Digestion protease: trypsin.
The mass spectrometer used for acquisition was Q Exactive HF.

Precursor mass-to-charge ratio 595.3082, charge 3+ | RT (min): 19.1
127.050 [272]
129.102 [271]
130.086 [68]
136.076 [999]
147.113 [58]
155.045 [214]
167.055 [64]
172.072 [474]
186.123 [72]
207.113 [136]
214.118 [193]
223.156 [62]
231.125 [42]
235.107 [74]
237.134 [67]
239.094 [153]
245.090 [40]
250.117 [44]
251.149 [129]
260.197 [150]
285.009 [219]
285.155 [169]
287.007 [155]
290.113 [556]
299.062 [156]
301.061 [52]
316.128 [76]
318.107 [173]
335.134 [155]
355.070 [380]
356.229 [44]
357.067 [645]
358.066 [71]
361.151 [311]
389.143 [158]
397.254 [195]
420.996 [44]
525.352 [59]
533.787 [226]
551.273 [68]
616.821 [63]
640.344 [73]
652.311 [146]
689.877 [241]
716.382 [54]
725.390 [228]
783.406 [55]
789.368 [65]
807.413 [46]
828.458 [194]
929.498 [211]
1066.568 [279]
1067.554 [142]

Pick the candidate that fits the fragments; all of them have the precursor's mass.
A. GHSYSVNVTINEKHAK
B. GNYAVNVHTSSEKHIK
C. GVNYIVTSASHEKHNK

GNYAVNVHTSSEKHIK, candidate B.

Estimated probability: 0.99
Peak identities: 129.102: y1-18, 130.086: y1-17, 136.076: Imm-Y, 147.113: y1, 155.045: b2-17, 172.072: b2, 186.123: int. VN-28, 207.113: int. YA-28, 214.118: int. VN, 223.156: int. HI-28, 235.107: int. YA, 237.134: int. VH, 251.149: int. HI, 260.197: y2, 285.155: int. AVN, 318.107: b3-17, 335.134: b3, 389.143: b4-17, 397.254: y3, 525.352: y4, 533.787: y9^2, 640.344: y11^2, 689.877: y12^2, 716.382: y13-18^2, 725.390: y13^2, 828.458: y7, 929.498: y8, 1066.568: y9